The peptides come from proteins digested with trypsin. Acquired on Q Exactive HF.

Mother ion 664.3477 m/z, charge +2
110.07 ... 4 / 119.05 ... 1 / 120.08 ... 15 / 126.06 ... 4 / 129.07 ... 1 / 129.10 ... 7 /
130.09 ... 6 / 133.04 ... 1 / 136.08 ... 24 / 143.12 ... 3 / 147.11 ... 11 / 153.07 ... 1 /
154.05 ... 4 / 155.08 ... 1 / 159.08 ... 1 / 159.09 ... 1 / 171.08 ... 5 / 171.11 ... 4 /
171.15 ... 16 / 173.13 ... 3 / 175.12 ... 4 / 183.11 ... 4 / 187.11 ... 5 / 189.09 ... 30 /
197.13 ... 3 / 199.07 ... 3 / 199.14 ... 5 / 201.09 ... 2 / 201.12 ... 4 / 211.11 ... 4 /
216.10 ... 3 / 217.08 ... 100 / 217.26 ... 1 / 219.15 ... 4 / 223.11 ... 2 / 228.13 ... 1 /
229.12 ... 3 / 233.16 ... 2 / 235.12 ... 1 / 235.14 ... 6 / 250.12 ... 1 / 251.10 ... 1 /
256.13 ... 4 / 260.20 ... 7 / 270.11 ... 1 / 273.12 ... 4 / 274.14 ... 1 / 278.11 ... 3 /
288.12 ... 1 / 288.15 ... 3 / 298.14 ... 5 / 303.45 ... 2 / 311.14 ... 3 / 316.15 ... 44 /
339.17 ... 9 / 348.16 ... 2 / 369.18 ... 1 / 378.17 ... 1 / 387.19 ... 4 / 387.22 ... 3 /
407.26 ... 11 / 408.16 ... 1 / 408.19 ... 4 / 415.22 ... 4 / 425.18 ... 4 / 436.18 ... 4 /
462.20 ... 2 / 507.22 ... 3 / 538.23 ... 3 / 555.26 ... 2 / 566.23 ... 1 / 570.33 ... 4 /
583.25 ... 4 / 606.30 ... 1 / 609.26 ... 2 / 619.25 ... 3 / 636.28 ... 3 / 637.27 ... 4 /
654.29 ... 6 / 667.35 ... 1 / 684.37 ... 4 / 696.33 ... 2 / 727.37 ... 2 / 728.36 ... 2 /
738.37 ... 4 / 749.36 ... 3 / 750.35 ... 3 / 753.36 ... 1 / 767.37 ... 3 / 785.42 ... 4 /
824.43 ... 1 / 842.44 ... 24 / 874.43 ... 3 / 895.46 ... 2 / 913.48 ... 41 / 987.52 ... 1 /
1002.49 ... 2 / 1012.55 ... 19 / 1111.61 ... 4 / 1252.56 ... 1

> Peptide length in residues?
It contains 12 residues.

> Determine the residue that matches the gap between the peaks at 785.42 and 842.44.
Peak-to-peak difference 57.02; matches glycine (G), residue mass 57.02.

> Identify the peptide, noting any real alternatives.
SQ[Deamidated]VVAGTNYFIK
How sure: 0.99

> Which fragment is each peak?
120.08 -> imm F, 129.07 -> internal AG, 129.10 -> y(1)-H2O, 130.09 -> y(1)-NH3, 136.08 -> imm Y, 143.12 -> internal VA-CO, 147.11 -> y(1), 159.08 -> internal GT, 171.11 -> internal VA, 171.15 -> internal VV-CO, 189.09 -> a(2), 199.07 -> b(2)-H2O, 199.14 -> internal VV, 201.12 -> internal Q[Deamidated]V-CO, 216.10 -> internal TN, 217.08 -> b(2), 228.13 -> internal VAG, 229.12 -> internal Q[Deamidated]V, 250.12 -> internal NY-CO, 260.20 -> y(2), 273.12 -> internal GTN, 278.11 -> internal NY, 288.15 -> a(3), 298.14 -> b(3)-H2O, 311.14 -> internal YF, 316.15 -> b(3), 387.22 -> a(4), 407.26 -> y(3), 415.22 -> b(4), 425.18 -> internal NYF, 436.18 -> internal GTNY, 570.33 -> y(4), 667.35 -> y(5)-NH3, 684.37 -> y(5), 785.42 -> y(6), 824.43 -> y(7)-H2O, 842.44 -> y(7), 895.46 -> y(8)-H2O, 913.48 -> y(8), 1012.55 -> y(9), 1111.61 -> y(10)

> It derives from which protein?
Cystatin-B (CSTB, P04080), residues 45 to 56.

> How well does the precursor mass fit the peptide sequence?
m/z calculated: 664.3483. Resulting error: -0.8 ppm.

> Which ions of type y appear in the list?
y1, y2, y3, y4, y5, y6, y7, y8, y9 and y10.